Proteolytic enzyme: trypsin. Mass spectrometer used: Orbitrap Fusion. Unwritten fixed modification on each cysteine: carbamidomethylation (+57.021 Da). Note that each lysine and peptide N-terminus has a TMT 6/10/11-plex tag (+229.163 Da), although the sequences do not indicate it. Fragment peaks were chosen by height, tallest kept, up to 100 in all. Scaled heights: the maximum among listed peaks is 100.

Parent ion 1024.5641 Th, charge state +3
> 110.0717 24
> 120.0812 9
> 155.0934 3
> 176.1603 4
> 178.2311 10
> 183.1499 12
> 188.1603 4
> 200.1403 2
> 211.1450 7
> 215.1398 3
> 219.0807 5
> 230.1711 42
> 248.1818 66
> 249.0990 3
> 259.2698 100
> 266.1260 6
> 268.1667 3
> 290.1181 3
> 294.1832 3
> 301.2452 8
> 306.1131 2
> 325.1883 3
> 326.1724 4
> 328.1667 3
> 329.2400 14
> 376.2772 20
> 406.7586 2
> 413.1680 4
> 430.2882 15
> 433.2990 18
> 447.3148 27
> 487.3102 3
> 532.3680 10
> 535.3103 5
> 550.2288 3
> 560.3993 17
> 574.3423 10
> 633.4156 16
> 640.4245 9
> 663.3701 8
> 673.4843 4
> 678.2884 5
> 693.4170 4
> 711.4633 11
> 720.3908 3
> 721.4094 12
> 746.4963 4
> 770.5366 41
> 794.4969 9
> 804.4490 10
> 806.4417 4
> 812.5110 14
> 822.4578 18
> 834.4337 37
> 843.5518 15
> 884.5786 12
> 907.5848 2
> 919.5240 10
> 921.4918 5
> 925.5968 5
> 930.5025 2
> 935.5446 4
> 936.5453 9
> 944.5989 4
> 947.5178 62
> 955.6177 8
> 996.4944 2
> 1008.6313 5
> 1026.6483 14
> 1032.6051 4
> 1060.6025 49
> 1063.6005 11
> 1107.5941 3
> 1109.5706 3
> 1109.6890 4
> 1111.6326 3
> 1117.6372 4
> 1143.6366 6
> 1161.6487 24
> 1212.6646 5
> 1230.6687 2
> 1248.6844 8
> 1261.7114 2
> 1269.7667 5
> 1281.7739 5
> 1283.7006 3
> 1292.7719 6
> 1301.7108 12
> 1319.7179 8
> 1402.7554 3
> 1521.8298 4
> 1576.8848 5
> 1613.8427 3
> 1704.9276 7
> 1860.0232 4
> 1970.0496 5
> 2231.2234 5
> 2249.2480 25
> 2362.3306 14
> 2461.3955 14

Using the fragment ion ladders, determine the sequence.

A precursor at m/z 1024.5641 with charge 3+ means a neutral mass of 3070.670 Da.

For the y series, read from the C-terminus and start from water plus a proton (19.018):
y1 376.2772: +357.2594 = K(+229.16)
y2 447.3148: +71.0376 = A
y3 560.3993: +113.0845 = L/I
y4 673.4843: +113.0850 = L/I
y5 770.5366: +97.0523 = P
y6 884.5786: +114.0420 = N
y7 955.6177: +71.0391 = A
y8 1026.6483: +71.0306 = A
Last y -> MH+ (whole peptide): 2045.03 = unidentified residues

The b-ion series, read from the N-terminus, with a start of 1.007 (one proton):
b 535.3103: +534.3030 = unidentified residues
b 663.3701: +128.0598 = Q
b 720.3908: +57.0207 = G
b 834.4337: +114.0429 = N
b 947.5178: +113.0841 = L/I
b 1060.6025: +113.0847 = L/I
b 1161.6487: +101.0462 = T
b 1248.6844: +87.0357 = S
b 1319.7179: +71.0335 = A

The complement of y 1026.6483 lies 726.32 from b 1319.7179: unidentified residues

Combined: [gap 534.3030]QGNLLTSA[gap 726.32]AANPLLAK. These steps give only the mass of each gap. Mass does not tell L from I, so L stands for either.

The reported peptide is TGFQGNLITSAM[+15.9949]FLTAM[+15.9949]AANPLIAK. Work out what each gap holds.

534.3030 Da is [+229.1629]-TGF, whose residues add up to 534.300.
726.32 Da is M[+15.9949]FLTAM[+15.9949], whose residues add up to 726.308.
Calculated mass 3070.660 Da; observed 3070.670 Da.

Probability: 99%
Labelled peaks:
376.2772  y1
447.3148  y2
560.3993  y3
673.4843  y4
770.5366  y5
884.5786  y6
955.6177  y7
1026.6483  y8
535.3103  b3
663.3701  b4
720.3908  b5
834.4337  b6
947.5178  b7
1060.6025  b8
1161.6487  b9
1248.6844  b10
1319.7179  b11
430.2882  y2-17
1109.6890  y9-64
1281.7739  y11-64
1143.6366  b9-18
1230.6687  b10-18
1301.7108  b11-18
1402.7554  b12-64
806.4417  a6
919.5240  a7
1032.6051  a8
290.1181  internal-AM[+15.9949]A
306.1131  internal-SAM[+15.9949]
325.1883  internal-NPL
120.0812  imm F
230.1711  tag ion